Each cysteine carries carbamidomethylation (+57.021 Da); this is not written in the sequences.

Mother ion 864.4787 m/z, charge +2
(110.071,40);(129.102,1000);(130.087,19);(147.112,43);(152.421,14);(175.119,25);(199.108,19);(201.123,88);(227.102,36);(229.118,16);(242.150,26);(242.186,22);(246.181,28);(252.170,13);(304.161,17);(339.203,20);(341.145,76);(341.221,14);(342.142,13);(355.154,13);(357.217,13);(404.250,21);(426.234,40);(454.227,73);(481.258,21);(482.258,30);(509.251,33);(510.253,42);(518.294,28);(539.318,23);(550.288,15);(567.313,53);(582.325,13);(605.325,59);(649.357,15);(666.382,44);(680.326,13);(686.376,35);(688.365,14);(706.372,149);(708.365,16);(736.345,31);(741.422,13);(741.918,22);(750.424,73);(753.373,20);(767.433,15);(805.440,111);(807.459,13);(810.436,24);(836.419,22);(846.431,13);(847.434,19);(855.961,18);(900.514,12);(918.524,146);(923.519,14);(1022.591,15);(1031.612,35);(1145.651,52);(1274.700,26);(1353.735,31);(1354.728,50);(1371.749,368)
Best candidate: DLKPENILVTSNGTVK
Confidence: 99%
Modified residues: none
Precursor error: -2.1 ppm
Explained intensity: 84%
Cleavages seen: 13 of 15
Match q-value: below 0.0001
Protein match: Cyclin-dependent kinase 4 (Cdk4, P30285)
Neutral mass: 1726.943 Da
Order not fixed by the main ion series: D1-L2, G13-T14
Ion assignments:
129.102	y1-H2O
130.087	y1-NH3
147.112	y1
199.108	int PE-CO
201.123	a2
227.102	int PE
229.118	b2
242.186	int LK
246.181	y2
339.203	b3-H2O
341.145	int PEN
357.217	b3
404.250	y4
454.227	int PENI
518.294	y5
567.313	int PENIL
605.325	y6
666.382	int PENILV
680.326	b6-NH3
686.376	y13(2+)
688.365	y7-H2O
706.372	y7
741.422	y14-H2O(2+)
741.918	y14-NH3(2+)
750.424	y14(2+)
805.440	y8
810.436	b7
855.961	p-NH3(2+)
900.514	y9-H2O
918.524	y9
923.519	b8
1022.591	b9
1031.612	y10
1145.651	y11
1274.700	y12
1353.735	y13-H2O
1354.728	y13-NH3
1371.749	y13

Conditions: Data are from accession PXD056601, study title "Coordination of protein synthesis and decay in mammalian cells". Organism(s): Mus musculus. The proteins were cleaved with trypsin. Which instrument and fragmentation? Orbitrap Exploris 480 and HCD.